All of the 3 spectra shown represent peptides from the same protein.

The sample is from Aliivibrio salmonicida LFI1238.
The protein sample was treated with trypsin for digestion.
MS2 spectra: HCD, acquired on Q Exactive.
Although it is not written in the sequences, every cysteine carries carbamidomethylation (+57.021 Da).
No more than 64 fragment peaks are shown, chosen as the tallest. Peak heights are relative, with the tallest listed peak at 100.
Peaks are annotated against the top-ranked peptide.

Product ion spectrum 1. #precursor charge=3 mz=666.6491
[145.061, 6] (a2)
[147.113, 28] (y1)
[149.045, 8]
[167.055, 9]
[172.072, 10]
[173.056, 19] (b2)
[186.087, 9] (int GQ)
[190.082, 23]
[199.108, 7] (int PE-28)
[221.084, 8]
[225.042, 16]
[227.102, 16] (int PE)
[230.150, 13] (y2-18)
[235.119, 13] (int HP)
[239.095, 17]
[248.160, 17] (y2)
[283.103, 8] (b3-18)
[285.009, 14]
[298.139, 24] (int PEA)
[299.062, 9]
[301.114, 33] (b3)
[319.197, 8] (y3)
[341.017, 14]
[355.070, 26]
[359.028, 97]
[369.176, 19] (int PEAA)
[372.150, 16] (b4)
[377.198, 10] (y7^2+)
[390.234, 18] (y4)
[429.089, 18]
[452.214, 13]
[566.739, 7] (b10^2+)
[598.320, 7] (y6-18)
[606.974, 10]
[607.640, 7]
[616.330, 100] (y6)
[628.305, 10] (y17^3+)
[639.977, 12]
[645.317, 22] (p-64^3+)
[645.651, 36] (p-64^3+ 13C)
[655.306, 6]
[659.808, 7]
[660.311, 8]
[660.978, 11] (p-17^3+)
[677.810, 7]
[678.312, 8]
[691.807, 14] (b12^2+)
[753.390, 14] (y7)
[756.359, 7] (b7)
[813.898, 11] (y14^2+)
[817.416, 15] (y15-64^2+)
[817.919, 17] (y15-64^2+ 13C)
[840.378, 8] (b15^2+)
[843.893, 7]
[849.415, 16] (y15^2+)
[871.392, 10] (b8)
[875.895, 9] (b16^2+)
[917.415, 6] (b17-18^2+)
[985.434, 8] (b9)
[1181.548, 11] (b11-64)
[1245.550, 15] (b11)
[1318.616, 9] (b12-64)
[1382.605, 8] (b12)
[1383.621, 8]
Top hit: DGQAVERDNM[Oxidation]LHPEAATK
Reliability: 99%

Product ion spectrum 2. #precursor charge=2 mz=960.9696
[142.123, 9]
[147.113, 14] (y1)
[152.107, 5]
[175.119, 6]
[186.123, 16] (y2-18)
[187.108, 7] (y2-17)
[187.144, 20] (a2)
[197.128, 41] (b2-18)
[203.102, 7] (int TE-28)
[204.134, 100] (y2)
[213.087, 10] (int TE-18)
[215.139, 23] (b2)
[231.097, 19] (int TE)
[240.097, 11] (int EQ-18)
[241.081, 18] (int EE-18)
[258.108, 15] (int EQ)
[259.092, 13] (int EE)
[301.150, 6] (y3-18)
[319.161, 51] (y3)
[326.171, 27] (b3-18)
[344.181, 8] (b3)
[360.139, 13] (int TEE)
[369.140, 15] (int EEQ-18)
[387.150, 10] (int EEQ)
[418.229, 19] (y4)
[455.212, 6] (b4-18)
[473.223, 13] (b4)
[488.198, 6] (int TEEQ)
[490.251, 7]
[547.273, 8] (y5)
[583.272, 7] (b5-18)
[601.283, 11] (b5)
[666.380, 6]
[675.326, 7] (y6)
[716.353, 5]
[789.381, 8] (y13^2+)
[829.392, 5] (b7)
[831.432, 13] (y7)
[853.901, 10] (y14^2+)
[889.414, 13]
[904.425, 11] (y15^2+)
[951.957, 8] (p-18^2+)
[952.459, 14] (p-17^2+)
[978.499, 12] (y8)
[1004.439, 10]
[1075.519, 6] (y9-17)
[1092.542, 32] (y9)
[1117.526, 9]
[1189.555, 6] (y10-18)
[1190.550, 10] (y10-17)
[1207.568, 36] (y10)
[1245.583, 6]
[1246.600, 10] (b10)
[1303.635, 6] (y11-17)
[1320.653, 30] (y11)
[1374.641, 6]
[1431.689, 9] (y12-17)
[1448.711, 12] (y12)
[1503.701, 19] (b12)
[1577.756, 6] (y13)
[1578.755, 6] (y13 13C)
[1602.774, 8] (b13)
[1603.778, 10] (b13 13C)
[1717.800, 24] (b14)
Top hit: LTEEQLDNFRQEVDGK
Reliability: 99%

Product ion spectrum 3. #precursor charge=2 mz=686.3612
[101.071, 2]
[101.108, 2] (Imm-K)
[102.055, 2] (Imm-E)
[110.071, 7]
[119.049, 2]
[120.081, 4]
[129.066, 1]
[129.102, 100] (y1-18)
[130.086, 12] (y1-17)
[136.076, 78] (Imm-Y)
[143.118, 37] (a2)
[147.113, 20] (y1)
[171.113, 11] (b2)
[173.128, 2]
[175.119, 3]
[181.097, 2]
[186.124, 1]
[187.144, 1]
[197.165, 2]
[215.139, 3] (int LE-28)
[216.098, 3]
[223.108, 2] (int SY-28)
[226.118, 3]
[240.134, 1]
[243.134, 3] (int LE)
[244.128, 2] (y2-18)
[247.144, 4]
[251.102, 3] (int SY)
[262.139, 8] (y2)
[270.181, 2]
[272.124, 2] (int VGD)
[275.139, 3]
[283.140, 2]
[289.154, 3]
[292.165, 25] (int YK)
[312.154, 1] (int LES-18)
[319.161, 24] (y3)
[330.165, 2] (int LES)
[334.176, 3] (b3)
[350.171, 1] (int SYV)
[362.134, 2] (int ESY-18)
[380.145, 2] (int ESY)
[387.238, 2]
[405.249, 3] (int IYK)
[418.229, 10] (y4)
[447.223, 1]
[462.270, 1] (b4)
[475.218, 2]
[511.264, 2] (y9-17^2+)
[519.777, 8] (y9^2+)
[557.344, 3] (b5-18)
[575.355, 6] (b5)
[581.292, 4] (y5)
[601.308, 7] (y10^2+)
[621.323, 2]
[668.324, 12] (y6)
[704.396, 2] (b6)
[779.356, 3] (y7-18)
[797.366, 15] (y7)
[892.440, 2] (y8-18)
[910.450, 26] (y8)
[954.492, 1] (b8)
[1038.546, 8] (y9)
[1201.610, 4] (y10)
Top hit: GIYKLESYVGDK
Reliability: 99%

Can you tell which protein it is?
Pyruvate dehydrogenase E1 component (aceE, B6ELF6).

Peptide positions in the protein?
LTEEQLDNFRQEVDGK (156-171), GIYKLESYVGDK (713-724), DGQAVERDNMLHPEAATK (768-785).

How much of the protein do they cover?
In residues: 46 of 887, or 5%.